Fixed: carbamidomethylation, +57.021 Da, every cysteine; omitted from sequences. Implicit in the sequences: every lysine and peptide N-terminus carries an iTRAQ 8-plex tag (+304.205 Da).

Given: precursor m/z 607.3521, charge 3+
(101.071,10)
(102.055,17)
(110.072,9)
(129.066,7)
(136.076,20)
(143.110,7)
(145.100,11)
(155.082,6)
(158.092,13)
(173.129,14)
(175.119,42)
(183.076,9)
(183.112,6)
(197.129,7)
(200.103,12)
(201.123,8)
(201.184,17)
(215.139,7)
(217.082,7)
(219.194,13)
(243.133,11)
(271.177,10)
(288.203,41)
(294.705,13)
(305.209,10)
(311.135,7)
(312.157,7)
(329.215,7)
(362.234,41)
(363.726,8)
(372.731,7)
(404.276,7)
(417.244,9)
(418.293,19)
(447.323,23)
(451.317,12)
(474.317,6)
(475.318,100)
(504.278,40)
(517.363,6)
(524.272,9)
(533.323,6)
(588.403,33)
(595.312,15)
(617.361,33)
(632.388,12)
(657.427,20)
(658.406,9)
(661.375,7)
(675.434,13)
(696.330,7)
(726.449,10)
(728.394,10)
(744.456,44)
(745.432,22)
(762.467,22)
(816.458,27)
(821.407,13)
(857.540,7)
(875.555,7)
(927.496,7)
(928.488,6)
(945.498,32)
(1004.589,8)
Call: GLISSIEAQLSELR
Reliability: 99%
Elemental formula: C72[13C]7H138N21[15N]O26 | Calculated monoisotopic mass: 1819.0358 Da | Share of listed intensity explained: 67% | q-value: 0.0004 | Protein's organism: Homo sapiens | Neutral mass: 1819.034 Da | Peptide ends: one end was not made by the enzyme | Residues whose order the peaks leave open: A8-Q9
Annotated peaks: 101.07 -> imm Q; 102.06 -> imm E; 158.09 -> y1-17; 173.13 -> internal-IS-28; 175.12 -> y1; 183.11 -> internal-IS-18; 200.10 -> internal-AQ; 201.12 -> internal-IS; 215.14 -> internal-IE-28; 217.08 -> internal-SE; 243.13 -> internal-IE; 271.18 -> y2-17; 288.20 -> y2; 362.23 -> b1; 417.24 -> y3; 447.32 -> a2; 475.32 -> b2; 504.28 -> y4; 588.40 -> b3; 617.36 -> y5; 657.43 -> b4-18; 675.43 -> b4; 728.39 -> y6-17; 744.46 -> b5-18; 762.47 -> b5; 816.46 -> y7; 857.54 -> b6-18; 875.56 -> b6; 927.50 -> y8-18; 945.50 -> y8; 1004.59 -> b7

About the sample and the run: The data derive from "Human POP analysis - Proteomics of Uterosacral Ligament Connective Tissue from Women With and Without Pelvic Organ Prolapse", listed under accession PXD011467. The sample was sourced from Homo sapiens. Sample details: material: uterosacral ligament connective tissue. The enzyme used for digestion was trypsin. Measurements were performed with Q Exactive as the instrument.